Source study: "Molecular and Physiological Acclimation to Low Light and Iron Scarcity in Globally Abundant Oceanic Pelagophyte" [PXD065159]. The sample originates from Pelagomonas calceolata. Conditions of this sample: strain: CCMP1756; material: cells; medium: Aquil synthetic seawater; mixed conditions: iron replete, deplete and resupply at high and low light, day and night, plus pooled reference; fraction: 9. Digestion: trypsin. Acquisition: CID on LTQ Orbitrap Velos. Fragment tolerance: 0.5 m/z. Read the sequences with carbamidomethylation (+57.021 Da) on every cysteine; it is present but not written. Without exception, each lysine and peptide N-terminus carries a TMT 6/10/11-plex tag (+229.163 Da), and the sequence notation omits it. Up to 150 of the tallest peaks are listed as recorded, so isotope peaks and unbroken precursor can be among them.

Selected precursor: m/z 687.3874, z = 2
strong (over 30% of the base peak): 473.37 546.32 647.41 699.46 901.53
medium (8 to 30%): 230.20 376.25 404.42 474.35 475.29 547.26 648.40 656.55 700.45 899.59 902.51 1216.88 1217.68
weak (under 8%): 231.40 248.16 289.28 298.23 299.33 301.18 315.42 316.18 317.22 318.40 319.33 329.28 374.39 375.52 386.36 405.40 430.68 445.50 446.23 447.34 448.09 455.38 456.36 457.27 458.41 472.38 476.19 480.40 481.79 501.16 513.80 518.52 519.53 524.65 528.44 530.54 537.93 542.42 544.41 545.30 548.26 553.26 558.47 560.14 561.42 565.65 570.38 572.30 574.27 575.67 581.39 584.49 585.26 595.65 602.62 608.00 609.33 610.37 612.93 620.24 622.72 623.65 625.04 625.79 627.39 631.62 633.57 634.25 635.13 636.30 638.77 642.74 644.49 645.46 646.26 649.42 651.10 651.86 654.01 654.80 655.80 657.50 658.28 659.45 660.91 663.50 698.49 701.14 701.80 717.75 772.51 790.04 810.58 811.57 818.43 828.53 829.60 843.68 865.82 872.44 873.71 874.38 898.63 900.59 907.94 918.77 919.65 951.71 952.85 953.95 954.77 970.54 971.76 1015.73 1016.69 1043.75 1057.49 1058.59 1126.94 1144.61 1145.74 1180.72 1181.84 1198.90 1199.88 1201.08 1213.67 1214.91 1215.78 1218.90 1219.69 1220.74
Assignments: y2 +PK (473.37); y4 +PE (699.46); y5 +E (828.53); y6 +A (899.59); b1 +S (317.22); b2 +S (404.42); b3 +A (475.29); b4 +A (546.32); b6 +EP (772.51); b7 +E (901.53); y2-17 (456.36); y3-18 (584.49); y5-18 (810.58); b2-18 (386.36); b4-18 (528.44); a3 (447.34); a5 (647.41); a2 or y1 (376.25); b2 isotope (405.40); y2 isotope (474.35); b3 isotope (476.19); b4 isotope (547.26); y4 isotope (700.45); y5 isotope (829.60); y6 isotope (900.59); b7 isotope (902.51)
ID: SSAAEPEPK
ID confidence: 0.99
Modifications: only the fixed ones
Intensity explained: 61%
Bond coverage: 7 of 8
Protein: Uncharacterized protein (PECAL_1P27240, A0A8J2SCW0)
Protein positions: 6-14
Stretches of unproven order: P8-K9